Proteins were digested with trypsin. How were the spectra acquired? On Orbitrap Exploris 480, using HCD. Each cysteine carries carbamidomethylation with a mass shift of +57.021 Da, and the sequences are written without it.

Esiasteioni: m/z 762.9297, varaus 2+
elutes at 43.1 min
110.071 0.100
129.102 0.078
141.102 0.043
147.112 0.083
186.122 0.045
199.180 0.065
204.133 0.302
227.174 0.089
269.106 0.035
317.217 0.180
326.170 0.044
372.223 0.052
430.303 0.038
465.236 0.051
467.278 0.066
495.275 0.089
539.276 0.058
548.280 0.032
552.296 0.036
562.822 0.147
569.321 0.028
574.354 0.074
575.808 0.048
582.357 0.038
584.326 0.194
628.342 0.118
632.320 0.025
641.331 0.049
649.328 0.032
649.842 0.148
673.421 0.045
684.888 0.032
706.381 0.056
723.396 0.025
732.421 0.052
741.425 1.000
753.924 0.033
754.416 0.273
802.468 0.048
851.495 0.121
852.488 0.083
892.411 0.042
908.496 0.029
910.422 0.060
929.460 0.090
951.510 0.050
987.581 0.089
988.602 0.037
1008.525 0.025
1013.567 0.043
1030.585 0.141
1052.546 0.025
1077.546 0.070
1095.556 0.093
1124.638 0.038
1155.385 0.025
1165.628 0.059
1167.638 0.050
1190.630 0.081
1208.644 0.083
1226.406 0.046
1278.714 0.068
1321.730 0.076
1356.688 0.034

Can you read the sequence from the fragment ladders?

Precursor record: m/z 762.9297 | charge 2+ | neutral mass 1523.845 Da.

Beginning at water plus a proton (19.018), read the y ions from the C-terminus:
y1 147.112: +128.094 = K
y2 204.133: +57.021 = G
y3 317.217: +113.084 = L/I
y4 430.303: +113.086 = L/I
y6 574.354: +144.051 = possibly G + S
y7 673.421: +99.067 = V
y8 802.468: +129.047 = E
y10 1030.585: +228.117 = possibly D + L/I, or E + V
y11 1167.638: +137.053 = H
Intact peptide (MH+) less the final y ion: 357.21 = residues left unassigned

b-ion ladder, read starting at the N-terminus, from a single proton (1.007):
b2 227.174: +226.167 = maybe L/I + L/I
b4 495.275: +268.101 = possibly H + M
b5 552.296: +57.021 = G
b6 723.396: +171.100 = K(+43.01)
b8 951.510: +228.114 = possibly D + L/I, or E + V
b9 1008.525: +57.015 = G
b10 1095.556: +87.031 = S
b11 1208.644: +113.088 = L/I
b12 1321.730: +113.086 = L/I
Remaining mass between the last b ion and MH+ - H2O: 185.11 = possibly G + K

Across the two ladders, b 227.174 to the complement of y 1167.638: 131.05 = M

Putting the steps together: [gap 226.167]MHGK[+43.0058]EVGSLLGK. This is not a full sequence. Read L as L or I.

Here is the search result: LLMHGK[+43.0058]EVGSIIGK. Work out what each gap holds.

226.167: LL, 226.168 by calculation
Whole peptide: calculated 1523.849 Da, measured 1523.845.

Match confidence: 90%
Fragment annotation: 110.071 immonium H | 129.102 y1-H2O | 147.112 y1 | 186.122 y2-H2O | 199.180 a2 | 204.133 y2 | 227.174 b2 | 269.106 int. MH | 317.217 y3 | 430.303 y4 | 467.278 a4 | 495.275 b4 | 539.276 b10-H2O++ | 548.280 b10++ | 552.296 b5 | 574.354 y6 | 575.808 y11-NH3++ | 584.326 y11++ | 641.331 y12-NH3++ | 649.842 y12++ | 673.421 y7 | 706.381 y13++ | 723.396 b6 | 753.924 precursor-H2O++ | 754.416 precursor-NH3++ | 802.468 y8 | 951.510 b8 | 1008.525 b9 | 1013.567 y10-NH3 | 1030.585 y10 | 1077.546 b10-H2O | 1095.556 b10 | 1167.638 y11 | 1190.630 b11-H2O | 1208.644 b11 | 1321.730 b12